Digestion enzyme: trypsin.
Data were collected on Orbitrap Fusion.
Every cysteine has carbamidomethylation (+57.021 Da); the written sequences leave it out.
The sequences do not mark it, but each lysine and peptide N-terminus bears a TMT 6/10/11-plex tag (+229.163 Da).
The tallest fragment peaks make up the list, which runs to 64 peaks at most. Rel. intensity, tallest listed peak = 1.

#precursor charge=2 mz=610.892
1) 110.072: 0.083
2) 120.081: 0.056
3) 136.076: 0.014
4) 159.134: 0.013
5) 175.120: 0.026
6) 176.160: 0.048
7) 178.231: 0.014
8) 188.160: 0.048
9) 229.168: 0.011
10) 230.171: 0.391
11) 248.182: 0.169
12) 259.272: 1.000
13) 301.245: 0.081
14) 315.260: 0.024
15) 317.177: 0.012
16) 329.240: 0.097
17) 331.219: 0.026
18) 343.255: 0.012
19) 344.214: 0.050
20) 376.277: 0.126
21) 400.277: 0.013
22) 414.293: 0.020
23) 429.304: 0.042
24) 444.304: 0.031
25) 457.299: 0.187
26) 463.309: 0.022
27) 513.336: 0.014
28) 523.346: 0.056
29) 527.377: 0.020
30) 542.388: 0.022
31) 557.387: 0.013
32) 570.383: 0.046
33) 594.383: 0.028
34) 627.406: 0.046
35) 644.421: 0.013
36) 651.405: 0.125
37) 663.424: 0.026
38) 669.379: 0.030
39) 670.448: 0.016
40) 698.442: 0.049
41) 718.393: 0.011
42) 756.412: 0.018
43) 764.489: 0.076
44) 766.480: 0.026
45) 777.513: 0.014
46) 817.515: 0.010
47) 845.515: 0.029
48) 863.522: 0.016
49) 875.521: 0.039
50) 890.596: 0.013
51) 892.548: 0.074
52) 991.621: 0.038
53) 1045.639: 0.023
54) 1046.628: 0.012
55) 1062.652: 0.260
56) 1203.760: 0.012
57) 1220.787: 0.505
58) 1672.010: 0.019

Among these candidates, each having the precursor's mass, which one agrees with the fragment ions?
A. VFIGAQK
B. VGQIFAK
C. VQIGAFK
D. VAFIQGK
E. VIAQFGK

C.

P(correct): 99%
Assignments:
imm. F: 120.081
cleaved tag: 230.171
a1: 301.245
b1: 329.240
y1: 376.277
a2: 429.304
b2: 457.299
y2: 523.346
a3: 542.388
b3: 570.383
y3: 594.383
b4: 627.406
y4: 651.405
a5: 670.448
b5: 698.442
y5: 764.489
a6: 817.515
b6: 845.515
y6-NH3: 875.521
y6: 892.548
prec: 1220.787